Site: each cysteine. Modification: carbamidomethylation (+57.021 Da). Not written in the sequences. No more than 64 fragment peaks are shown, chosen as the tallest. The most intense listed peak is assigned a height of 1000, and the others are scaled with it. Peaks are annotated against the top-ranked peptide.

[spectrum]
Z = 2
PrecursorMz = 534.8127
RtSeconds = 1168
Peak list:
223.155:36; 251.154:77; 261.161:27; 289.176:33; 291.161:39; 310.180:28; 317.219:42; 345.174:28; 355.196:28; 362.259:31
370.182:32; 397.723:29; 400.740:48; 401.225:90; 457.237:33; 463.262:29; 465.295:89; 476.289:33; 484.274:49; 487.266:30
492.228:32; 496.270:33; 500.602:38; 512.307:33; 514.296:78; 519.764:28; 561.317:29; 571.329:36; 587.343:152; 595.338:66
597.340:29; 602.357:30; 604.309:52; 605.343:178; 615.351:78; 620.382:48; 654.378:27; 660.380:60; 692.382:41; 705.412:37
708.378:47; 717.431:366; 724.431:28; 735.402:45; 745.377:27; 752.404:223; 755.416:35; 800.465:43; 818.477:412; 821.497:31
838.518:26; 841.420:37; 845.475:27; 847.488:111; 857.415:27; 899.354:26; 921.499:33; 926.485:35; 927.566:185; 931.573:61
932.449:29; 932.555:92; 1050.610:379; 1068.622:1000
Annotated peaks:
317.219 y_3+
620.382 y_6+
717.431 y_7+
818.477 y_8+
931.573 y_9+
251.154 b_2+
605.343 b_6+
752.404 b_7+
800.465 y_8-H2O+
400.740 y_8-H2O++
401.225 y_8-NH3++
847.488 b_8-H2O+
223.155 a_2+
1068.622 p+
355.196 int TPGV
571.329 int PGVFIG
Hits:
1. HLTPGVFIGK (confidence 99%)
Modified residues: none
Share of listed intensity explained: 53%
From protein: Periostin (POSTN, Q15063)
Position in protein: 566-575
Protein's organism: Homo sapiens
Peptide ends: one end was not made by the enzyme

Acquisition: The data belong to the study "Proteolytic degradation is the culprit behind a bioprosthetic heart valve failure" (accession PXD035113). The sample material stems from Homo sapiens. Proteins were cut into peptides with trypsin. MS instrument: maXis.